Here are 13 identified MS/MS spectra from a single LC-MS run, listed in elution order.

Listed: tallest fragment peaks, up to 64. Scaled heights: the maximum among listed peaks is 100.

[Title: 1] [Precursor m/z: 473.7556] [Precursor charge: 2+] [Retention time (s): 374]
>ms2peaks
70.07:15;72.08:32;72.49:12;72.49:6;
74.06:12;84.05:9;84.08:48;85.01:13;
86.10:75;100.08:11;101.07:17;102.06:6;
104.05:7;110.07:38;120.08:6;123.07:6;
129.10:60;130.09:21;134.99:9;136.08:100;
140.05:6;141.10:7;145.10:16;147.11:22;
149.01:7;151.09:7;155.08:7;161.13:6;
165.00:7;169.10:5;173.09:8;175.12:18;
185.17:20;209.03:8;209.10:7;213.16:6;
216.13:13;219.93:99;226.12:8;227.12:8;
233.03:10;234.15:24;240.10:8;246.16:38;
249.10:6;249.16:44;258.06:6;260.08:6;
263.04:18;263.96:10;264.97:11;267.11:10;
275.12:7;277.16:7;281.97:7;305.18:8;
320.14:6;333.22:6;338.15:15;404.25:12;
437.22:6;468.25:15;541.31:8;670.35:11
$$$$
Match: YIEHAVSK
How sure: 99%
Precursor mass error: +4.9 ppm; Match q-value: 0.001; Source protein: Malto-oligosyltrehalose synthase (treY, Q1Q1C4); Neutral mass: 945.497 Da
Peak identities: [(136.08, "immonium Y"), (86.10, "immonium L/I"), (129.10, "y1-H2O+"), (84.08, "immonium K-NH3"), (249.16, "a2+"), (110.07, "immonium H"), (72.08, "immonium V"), (234.15, "y2+"), (147.11, "y1+"), (130.09, "y1-NH3+"), (338.15, "int(EHA)"), (216.13, "y2-H2O+"), (404.25, "y4+"), (670.35, "y6+"), (84.05, "immonium E-H2O"), (541.31, "y5+"), (277.16, "b2+"), (320.14, "int(EHA-H2O)"), (437.22, "int(EHAV)"), (102.06, "immonium E"), (333.22, "y3+")]

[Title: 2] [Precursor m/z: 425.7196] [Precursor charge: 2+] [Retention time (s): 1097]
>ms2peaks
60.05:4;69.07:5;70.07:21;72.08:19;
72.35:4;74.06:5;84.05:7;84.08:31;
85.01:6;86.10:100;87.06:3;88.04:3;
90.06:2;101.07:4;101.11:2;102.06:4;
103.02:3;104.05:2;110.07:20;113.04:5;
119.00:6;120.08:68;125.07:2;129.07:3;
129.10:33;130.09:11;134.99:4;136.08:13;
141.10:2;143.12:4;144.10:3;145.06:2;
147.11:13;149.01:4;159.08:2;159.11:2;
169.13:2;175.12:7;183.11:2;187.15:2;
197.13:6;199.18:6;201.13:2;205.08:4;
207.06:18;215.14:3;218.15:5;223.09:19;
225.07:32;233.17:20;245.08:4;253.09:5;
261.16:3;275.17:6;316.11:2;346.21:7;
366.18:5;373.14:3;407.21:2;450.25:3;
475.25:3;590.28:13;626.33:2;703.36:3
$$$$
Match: FIDEAGAK
How sure: 99%
Precursor mass error: +1.7 ppm; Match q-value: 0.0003; Neutral mass: 849.425 Da
Peak identities: [(86.10, "immonium L/I"), (120.08, "immonium F"), (129.10, "y1-H2O+"), (84.08, "immonium K-NH3"), (233.17, "a2+"), (147.11, "y1+"), (590.28, "y6+"), (130.09, "y1-NH3+"), (346.21, "y4+"), (84.05, "immonium E-H2O"), (275.17, "y3+"), (218.15, "y2+"), (101.07, "int(AG-CO)"), (102.06, "immonium E"), (245.08, "int(DE)"), (129.07, "int(AG)"), (261.16, "b2+"), (88.04, "immonium D"), (703.36, "y7+"), (475.25, "y5+"), (373.14, "int(DEAG)"), (316.11, "int(DEA)"), (201.13, "y2-NH3+"), (101.11, "immonium K")]

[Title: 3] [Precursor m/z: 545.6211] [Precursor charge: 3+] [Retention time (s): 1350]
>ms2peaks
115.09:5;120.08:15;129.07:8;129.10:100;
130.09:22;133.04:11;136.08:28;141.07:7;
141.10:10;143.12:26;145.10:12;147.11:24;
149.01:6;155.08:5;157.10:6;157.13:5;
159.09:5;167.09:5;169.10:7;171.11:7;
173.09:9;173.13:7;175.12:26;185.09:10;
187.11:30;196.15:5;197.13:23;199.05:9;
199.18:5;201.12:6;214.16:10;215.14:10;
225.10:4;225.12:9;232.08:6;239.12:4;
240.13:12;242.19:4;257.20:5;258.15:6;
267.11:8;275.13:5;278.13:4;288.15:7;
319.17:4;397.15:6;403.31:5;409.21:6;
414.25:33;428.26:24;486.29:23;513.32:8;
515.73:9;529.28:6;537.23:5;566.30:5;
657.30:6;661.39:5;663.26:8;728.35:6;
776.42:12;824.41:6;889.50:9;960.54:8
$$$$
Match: QLTTAC(cam)ALDEEKKK
How sure: 90%
Precursor mass error: +4.2 ppm; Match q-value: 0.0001; Neutral mass: 1633.841 Da
Peak identities: [(129.10, "y1-H2O+"), (147.11, "y1+"), (130.09, "y1-NH3+"), (776.42, "y6+"), (133.04, "immonium C(cam)"), (214.16, "a2+"), (889.50, "y7+"), (225.12, "b2-NH3+"), (960.54, "y8+"), (728.35, "b7-H2O+"), (657.30, "b6-H2O+"), (403.31, "y3+"), (661.39, "y5+"), (257.20, "y2-H2O+")]

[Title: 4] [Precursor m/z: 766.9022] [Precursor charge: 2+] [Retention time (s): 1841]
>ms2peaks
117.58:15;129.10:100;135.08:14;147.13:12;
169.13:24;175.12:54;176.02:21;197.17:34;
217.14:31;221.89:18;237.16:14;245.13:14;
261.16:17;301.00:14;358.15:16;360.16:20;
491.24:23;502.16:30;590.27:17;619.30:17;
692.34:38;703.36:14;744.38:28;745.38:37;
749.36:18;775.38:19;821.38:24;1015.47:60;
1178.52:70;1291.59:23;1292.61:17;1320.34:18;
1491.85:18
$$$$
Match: KIIYGHEAMESVR
How sure: 99%
Precursor mass error: +5.3 ppm; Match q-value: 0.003; Source protein: Chaperonin GroEL (groEL, Q1PZK4); Neutral mass: 1531.790 Da
Peak identities: [(1178.52, "y10+"), (1015.47, "y9+"), (175.12, "y1+"), (692.34, "y6+"), (821.38, "y7+"), (1291.59, "y11+"), (358.15, "int(YGH)")]

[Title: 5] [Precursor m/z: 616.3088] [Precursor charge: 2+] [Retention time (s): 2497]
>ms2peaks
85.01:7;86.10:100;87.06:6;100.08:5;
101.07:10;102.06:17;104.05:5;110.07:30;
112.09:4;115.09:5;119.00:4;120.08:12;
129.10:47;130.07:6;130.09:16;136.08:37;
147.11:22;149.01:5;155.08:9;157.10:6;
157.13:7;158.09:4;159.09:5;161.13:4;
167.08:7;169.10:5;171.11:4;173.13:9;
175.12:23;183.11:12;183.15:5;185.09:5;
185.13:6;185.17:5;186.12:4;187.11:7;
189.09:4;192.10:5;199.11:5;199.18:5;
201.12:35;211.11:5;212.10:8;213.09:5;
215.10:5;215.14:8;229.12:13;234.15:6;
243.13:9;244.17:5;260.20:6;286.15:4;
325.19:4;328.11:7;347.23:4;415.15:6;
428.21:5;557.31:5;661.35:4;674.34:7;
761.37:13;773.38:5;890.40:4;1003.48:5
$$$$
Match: EVLESPDDISK
How sure: 99%
Precursor mass error: +4.1 ppm; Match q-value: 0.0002; Source protein: Flotillin-like protein FloA (floA, Q1PX89); Neutral mass: 1230.603 Da
Peak identities: [(86.10, "immonium L/I"), (129.10, "y1-H2O+"), (201.12, "a2+"), (147.11, "y1+"), (102.06, "a1+"), (130.09, "y1-NH3+"), (761.37, "y7+"), (229.12, "b2+"), (328.11, "int(PDD)"), (674.34, "y6+"), (415.15, "int(SPDD)"), (234.15, "y2+"), (1003.48, "y9+"), (211.11, "b2-H2O+"), (890.40, "y8+"), (347.23, "y3+")]

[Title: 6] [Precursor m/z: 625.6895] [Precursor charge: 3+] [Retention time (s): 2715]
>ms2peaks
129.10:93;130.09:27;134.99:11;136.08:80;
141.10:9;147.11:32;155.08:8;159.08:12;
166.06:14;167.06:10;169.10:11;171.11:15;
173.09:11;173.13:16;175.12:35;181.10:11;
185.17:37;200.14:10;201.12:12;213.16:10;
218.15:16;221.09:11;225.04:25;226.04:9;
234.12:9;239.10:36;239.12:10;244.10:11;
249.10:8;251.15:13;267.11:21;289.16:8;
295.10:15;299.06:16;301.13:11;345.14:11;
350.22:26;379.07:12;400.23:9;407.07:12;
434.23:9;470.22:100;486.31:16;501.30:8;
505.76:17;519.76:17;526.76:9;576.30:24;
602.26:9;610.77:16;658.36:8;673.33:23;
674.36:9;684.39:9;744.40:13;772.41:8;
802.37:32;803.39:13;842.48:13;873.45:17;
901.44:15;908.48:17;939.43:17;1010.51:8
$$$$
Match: LGLAKEELLPHGHYVAK
How sure: 90%
Precursor mass error: +2.8 ppm; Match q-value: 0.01; Source protein: Formate--tetrahydrofolate ligase (ftsH, Q1PUK7); Neutral mass: 1874.047 Da
Peak identities: [(129.10, "y1-H2O+"), (136.08, "immonium Y"), (147.11, "y1+"), (130.09, "y1-NH3+"), (908.48, "y8+"), (218.15, "y2+"), (171.11, "b2+"), (201.12, "y2-NH3+"), (200.14, "y2-H2O+"), (674.36, "y6+")]

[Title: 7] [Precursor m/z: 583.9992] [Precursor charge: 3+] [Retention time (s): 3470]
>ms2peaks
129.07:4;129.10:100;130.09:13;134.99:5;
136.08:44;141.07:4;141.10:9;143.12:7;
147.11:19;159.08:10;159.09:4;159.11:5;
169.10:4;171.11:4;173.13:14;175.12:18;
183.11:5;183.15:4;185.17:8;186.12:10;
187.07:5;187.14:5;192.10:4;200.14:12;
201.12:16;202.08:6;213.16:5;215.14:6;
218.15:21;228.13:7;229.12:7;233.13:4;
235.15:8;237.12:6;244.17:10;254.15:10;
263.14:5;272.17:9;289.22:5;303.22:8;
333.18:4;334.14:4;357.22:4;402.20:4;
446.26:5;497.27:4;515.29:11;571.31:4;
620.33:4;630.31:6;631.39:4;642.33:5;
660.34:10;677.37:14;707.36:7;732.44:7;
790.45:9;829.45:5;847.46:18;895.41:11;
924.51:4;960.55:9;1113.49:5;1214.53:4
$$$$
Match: KFTVSNIIDTGKIDAK
How sure: 99%
Precursor mass error: +4.9 ppm; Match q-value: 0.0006; Source protein: SHSP domain-containing protein (KsCSTR_24870, Q1Q418); Neutral mass: 1748.976 Da
Peak identities: [(129.10, "y1-H2O+"), (218.15, "y2+"), (147.11, "y1+"), (847.46, "y8+"), (201.12, "y2-NH3+"), (677.37, "b6+"), (130.09, "y1-NH3+"), (200.14, "y2-H2O+"), (660.34, "b6-NH3+"), (790.45, "b7+"), (960.55, "y9+"), (732.44, "y7+"), (446.26, "y4+"), (829.45, "y8-H2O+"), (333.18, "y3+"), (402.20, "int(TVSN)"), (631.39, "y6+"), (357.22, "int(KID)")]

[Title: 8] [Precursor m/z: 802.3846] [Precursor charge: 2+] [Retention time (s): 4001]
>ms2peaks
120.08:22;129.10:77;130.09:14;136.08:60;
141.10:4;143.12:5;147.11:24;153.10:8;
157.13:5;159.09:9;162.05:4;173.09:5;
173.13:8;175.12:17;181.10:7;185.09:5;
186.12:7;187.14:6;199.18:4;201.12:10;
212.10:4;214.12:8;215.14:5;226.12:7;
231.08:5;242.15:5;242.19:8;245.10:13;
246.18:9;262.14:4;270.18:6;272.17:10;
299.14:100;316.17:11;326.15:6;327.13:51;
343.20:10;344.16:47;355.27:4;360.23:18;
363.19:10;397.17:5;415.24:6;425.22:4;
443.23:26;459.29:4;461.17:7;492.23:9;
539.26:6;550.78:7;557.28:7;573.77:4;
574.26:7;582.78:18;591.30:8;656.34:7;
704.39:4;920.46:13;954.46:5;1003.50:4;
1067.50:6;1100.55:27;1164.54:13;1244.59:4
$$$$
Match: YYIPM(ox)TDIVETDK
How sure: 99%
Precursor mass error: +3.7 ppm; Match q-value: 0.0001; Source protein: SHSP domain-containing protein (KsCSTR_24870, Q1Q418); Neutral mass: 1602.755 Da
Peak identities: [(299.14, "a2+"), (129.10, "y1-H2O+"), (136.08, "immonium Y"), (327.13, "b2+"), (1100.55, "y10-CH4SO+"), (147.11, "y1+"), (582.78, "y10++"), (130.09, "y1-NH3+"), (245.10, "int(PM(ox))"), (1164.54, "y10+"), (920.46, "y8+"), (363.19, "y3+"), (492.23, "y4+"), (591.30, "y5+"), (461.17, "int(PM(ox)TD)"), (550.78, "y10-CH4SO++"), (1067.50, "y9+"), (573.77, "y10-H2O++"), (1003.50, "y9-CH4SO+"), (704.39, "y6+"), (262.14, "y2+")]

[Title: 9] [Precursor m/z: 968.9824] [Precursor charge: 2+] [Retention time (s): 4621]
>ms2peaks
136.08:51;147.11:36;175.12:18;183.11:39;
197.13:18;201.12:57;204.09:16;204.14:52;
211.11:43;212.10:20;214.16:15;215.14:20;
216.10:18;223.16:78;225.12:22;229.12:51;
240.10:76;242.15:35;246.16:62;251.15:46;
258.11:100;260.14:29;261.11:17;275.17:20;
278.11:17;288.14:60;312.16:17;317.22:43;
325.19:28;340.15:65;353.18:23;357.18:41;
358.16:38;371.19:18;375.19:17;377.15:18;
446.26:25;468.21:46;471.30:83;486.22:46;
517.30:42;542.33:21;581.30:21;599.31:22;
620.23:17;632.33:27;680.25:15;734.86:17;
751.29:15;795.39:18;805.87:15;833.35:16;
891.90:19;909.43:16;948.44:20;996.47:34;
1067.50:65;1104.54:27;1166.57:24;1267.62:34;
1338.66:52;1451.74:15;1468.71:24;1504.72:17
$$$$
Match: EVEQIATVASNYDAEIGK
How sure: 99%
Precursor mass error: +4.0 ppm; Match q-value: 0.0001; Neutral mass: 1935.950 Da
Peak identities: [(258.11, "int(EQ)"), (240.10, "int(EQ-H2O)"), (1067.50, "y10+"), (340.15, "b3-H2O+"), (201.12, "a2+"), (204.14, "y2+"), (1338.66, "y13+"), (136.08, "immonium Y"), (229.12, "b2+"), (486.22, "b4+"), (468.21, "b4-H2O+"), (211.11, "b2-H2O+"), (317.22, "y3+"), (517.30, "y5+"), (357.18, "int(VEQ)"), (358.16, "b3+"), (147.11, "y1+"), (242.15, "int(QI)"), (1267.62, "y12+"), (996.47, "y9+"), (632.33, "y6+"), (446.26, "y4+"), (1166.57, "y11+"), (353.18, "int(EQI-H2O)"), (599.31, "b5+"), (581.30, "b5-H2O+"), (795.39, "y7+"), (371.19, "int(EQI)"), (278.11, "int(NY)"), (909.43, "y8+"), (214.16, "int(QI-CO)"), (1451.74, "y14+")]

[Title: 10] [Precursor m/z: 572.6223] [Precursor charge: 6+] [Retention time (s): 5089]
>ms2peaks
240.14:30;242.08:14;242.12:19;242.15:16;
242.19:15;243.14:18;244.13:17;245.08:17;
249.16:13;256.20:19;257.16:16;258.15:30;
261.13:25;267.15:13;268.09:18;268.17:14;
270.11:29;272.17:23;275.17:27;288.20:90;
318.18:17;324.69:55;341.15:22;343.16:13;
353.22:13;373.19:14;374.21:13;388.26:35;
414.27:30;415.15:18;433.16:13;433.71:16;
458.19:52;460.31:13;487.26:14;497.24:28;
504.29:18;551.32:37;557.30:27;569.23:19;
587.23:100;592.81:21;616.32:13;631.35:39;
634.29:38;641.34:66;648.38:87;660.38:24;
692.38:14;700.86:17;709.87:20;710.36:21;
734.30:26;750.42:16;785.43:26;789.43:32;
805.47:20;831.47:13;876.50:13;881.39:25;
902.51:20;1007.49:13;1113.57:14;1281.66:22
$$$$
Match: (ac)-AM(ox)STDEFFDKLEAEVLKHPAVNDHPYLQK
How sure: 85%
Precursor mass error: +10.2 ppm; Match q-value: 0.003; Source protein: Putative PQQ biosynthesis protein C (pqqC, Q1PYI1); Neutral mass: 3429.690 Da
Peak identities: [(648.38, "y5+"), (641.34, "y11++"), (324.69, "y5++"), (631.35, "y5-NH3+"), (634.29, "int(PAVNDH)"), (551.32, "y4+"), (388.26, "y3+"), (258.15, "y2-NH3+"), (497.24, "int(PAVND)"), (557.30, "y9++"), (275.17, "y2+"), (785.43, "y6+"), (1281.66, "y11+"), (592.81, "y10++"), (709.87, "y12++"), (504.29, "int(FDKL)"), (700.86, "y12-H2O++"), (257.16, "y2-H2O+"), (1113.57, "y9+"), (268.17, "int(PAV)"), (374.21, "int(PYL)"), (433.16, "int(STDE)")]

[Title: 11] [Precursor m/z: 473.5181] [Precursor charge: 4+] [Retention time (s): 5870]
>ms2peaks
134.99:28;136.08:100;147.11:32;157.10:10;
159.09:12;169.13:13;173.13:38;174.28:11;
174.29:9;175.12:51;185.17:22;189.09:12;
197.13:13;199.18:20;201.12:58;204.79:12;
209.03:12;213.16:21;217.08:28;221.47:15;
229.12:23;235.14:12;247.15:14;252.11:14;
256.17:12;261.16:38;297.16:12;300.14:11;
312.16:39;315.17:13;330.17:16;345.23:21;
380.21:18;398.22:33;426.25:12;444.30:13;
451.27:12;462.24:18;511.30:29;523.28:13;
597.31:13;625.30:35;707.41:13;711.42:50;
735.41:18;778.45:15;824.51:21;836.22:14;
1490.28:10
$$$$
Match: KGEFYLTDIISILHNK
How sure: 99%
Precursor mass error: +9.6 ppm; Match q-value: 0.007; Source protein: Putative N-acetylglucosamine 1-phosphate uridyltransferase (glmU, Q1Q7H3); Neutral mass: 1890.043 Da
Peak identities: [(136.08, "immonium Y"), (711.42, "y6+"), (312.16, "int(LTD-H2O)"), (261.16, "y2+"), (625.30, "b5+"), (398.22, "y3+"), (147.11, "y1+"), (511.30, "y4+"), (824.51, "y7+"), (462.24, "b4+"), (380.21, "y3-H2O+"), (330.17, "int(LTD)"), (315.17, "b3+"), (597.31, "a5+"), (451.27, "int(SILH)"), (297.16, "b3-H2O+")]

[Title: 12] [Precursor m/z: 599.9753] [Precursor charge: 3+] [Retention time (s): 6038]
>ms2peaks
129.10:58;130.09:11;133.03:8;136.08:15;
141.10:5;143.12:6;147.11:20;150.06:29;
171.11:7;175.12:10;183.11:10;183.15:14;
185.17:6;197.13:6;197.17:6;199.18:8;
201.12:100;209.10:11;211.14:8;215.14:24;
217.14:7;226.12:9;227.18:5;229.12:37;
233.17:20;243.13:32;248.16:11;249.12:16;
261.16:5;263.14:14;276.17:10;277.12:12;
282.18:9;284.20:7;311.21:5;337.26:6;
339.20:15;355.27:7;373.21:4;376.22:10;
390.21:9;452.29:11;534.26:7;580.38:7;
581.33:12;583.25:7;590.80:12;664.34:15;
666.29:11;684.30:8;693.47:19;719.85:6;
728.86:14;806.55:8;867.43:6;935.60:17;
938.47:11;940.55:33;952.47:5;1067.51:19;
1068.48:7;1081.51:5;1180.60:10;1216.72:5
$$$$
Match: DLIEFIEAYRGDGATK
How sure: 99%
Precursor mass error: +5.3 ppm; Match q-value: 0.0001; Neutral mass: 1796.904 Da
Peak identities: [(201.12, "a2+"), (129.10, "y1-H2O+"), (229.12, "b2+"), (147.11, "y1+"), (1067.51, "y10+"), (136.08, "immonium Y"), (664.34, "y12++"), (728.86, "y13++"), (590.80, "y11++"), (248.16, "y2+"), (130.09, "y1-NH3+"), (938.47, "y9+"), (376.22, "y4+"), (1180.60, "y11+"), (390.21, "int(IEF)"), (534.26, "y10++"), (867.43, "y8+"), (719.85, "y13-H2O++")]

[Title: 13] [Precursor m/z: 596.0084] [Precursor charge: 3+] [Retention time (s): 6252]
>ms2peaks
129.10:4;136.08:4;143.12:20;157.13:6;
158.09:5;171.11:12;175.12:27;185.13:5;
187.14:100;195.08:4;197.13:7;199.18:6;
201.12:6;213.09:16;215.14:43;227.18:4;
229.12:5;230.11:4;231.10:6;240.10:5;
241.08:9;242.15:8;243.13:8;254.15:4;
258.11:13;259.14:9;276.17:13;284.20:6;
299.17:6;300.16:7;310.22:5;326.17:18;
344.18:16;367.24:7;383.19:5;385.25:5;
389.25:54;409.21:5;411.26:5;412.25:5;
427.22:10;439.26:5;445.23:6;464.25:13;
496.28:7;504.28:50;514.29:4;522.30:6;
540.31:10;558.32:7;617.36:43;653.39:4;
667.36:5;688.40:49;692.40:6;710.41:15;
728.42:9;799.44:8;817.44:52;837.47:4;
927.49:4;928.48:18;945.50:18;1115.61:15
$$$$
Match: TLETLLGLQEALDLTR
How sure: 99%
Precursor mass error: +8.4 ppm; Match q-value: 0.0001; Source protein: Putative small heat shock protein (hsp21, Q1Q6Q1); Neutral mass: 1785.003 Da
Peak identities: [(187.14, "a2+"), (389.25, "y3+"), (817.44, "y7+"), (504.28, "y4+"), (688.40, "y6+"), (215.14, "b2+"), (617.36, "y5+"), (175.12, "y1+"), (143.12, "int(LG-CO)"), (928.48, "y8-NH3+"), (326.17, "b3-H2O+"), (945.50, "y8+"), (344.18, "b3+"), (213.09, "int(ET-H2O)"), (710.41, "b7-H2O+"), (1115.61, "y10+"), (464.25, "y8-H2O++"), (276.17, "y2+"), (258.11, "int(QE)"), (171.11, "int(LG)"), (540.31, "b5-H2O+"), (427.22, "b4-H2O+"), (259.14, "y2-NH3+"), (728.42, "b7+"), (799.44, "y7-H2O+"), (243.13, "int(LE)"), (242.15, "int(LQ)"), (558.32, "b5+"), (197.13, "b2-H2O+"), (300.16, "int(ALD)"), (157.13, "int(AL-CO)"), (445.23, "b4+"), (201.12, "int(LD-CO)"), (284.20, "int(LLG)"), (299.17, "int(GLQ)"), (231.10, "int(ET)"), (199.18, "int(LL-CO)"), (229.12, "int(LD)"), (158.09, "y1-NH3+"), (240.10, "int(QE-H2O)"), (385.25, "int(TLLG)"), (185.13, "int(AL)"), (653.39, "b6-H2O+"), (230.11, "int(QE-CO)"), (227.18, "int(LL)"), (927.49, "y8-H2O+")]

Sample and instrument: The study covers Candidatus Kuenenia stuttgartensis and Candidatus Brocadia sapporoensis. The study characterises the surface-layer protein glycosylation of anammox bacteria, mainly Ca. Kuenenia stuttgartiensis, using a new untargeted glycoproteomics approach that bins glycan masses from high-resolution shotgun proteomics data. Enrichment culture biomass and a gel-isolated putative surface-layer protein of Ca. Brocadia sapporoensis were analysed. The sample: material: enrichment culture biomass. The peptides result from digestion with trypsin. Instrument: Q Exactive; fragmentation: HCD.